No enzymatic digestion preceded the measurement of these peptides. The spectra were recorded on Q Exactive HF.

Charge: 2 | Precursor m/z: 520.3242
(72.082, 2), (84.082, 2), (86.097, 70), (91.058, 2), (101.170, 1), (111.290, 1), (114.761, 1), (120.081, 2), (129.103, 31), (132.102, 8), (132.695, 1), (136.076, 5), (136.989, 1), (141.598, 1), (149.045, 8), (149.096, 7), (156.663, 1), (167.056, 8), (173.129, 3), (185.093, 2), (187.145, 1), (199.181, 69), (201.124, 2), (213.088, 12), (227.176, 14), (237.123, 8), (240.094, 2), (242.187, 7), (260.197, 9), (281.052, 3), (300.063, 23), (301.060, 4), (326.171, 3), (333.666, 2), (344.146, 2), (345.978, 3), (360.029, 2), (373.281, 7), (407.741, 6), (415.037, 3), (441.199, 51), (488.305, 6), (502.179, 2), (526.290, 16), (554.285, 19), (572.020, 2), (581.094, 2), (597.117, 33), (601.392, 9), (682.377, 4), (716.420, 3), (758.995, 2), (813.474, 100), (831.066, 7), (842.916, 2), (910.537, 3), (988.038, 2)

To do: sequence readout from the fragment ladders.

The precursor has m/z 520.3242 and charge 2+, which gives a neutral mass of 1038.634 Da.

Series: y; read from: C-terminus; start: water plus a proton (19.018):
y1 132.102: +113.084 = L/I
y2 260.197: +128.095 = K
y3 373.281: +113.084 = L/I
y4 488.305: +115.024 = D
y5 601.392: +113.087 = L/I
y6 716.420: +115.028 = D
y7 813.474: +97.054 = P
The gap from the last y ion to the whole peptide (MH+) is 226.17, which corresponds to maybe L/I + L/I

These steps get as far as {226.17}PDLDLKL, leaving the gaps open. Mass does not tell L from I, so L stands for either.

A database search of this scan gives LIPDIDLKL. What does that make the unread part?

- LI: calculated 226.168, observed 226.17
The whole peptide comes to 1038.632 Da, against 1038.634 measured.

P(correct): 0.99
Marked peaks: {"813.474": "y7", "86.097": "Imm-L/I", "199.181": "a2", "441.199": "int. PDID", "554.285": "int. PDIDL", "227.176": "b2", "213.088": "int. PD", "601.392": "y5", "260.197": "y2", "132.102": "y1", "373.281": "y3", "242.187": "y2-18", "488.305": "y4", "682.377": "int. PDIDLK", "716.420": "y6", "326.171": "int. IPD", "185.093": "int. PD-28", "344.146": "int. DID", "84.082": "Imm-K-17"}